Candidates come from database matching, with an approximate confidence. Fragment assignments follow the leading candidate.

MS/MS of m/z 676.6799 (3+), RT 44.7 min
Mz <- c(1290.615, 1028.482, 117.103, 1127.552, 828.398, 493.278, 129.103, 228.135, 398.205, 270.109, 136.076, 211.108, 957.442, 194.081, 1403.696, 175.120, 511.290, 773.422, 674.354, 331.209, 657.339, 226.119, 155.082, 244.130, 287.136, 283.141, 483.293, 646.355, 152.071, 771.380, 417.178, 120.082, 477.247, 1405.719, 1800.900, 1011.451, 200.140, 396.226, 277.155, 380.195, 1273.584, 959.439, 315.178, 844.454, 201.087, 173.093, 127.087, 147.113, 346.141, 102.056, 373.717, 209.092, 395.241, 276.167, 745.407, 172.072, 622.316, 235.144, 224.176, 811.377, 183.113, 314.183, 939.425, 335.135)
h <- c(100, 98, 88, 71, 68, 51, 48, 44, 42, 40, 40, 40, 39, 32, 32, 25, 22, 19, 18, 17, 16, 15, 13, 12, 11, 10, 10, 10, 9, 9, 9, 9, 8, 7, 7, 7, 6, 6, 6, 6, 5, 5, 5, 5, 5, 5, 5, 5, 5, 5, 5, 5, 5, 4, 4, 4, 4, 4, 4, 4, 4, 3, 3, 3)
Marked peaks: 175.120 is y1 +R | 331.209 is y3 +GV | 657.339 is y5 +YY | 771.380 is y6 +N | 828.398 is y7 +G | 957.442 is y8 +E | 1028.482 is y9 +A | 1127.552 is y10 +V | 1290.615 is y11 +Y | 1403.696 is y12 +L | 1800.900 is y16 | 228.135 is b2 +VQ | 314.183 is y3-NH3 | 477.247 is y4-NH3 | 811.377 is y7-NH3 | 939.425 is y8-H2O | 1011.451 is y9-NH3 | 1273.584 is y11-NH3 | 211.108 is b2-NH3 | 200.140 is a2 | 127.087 is int(PG-CO) | 155.082 is int(PG) | 172.072 is int(GN) | 173.093 is int(AE-CO) | 201.087 is int(AE) | 226.119 is int(QP) | 244.130 is int(DK) | 270.109 is int(PGD) | 277.155 is int(LY) | 283.141 is int(QPG) | 335.135 is int(GNY) | 398.205 is int(PGDK) | 511.290 is int(PGDKL) | 674.354 is int(PGDKLY) | 102.056 is Imm-E | 136.076 is Imm-Y
Sequence: VQPGDKLYVAEGNYYGVR
Reliability: 99%
Theoretical neutral mass: 2027.0112 Da
Precursor error: +3.3 ppm
Matched intensity: 69%
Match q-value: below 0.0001
Precursor neutral mass: 2027.018 Da

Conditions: Experimental condition: material: cell pellet. enzyme=trypsin. The measurements were made on Q Exactive.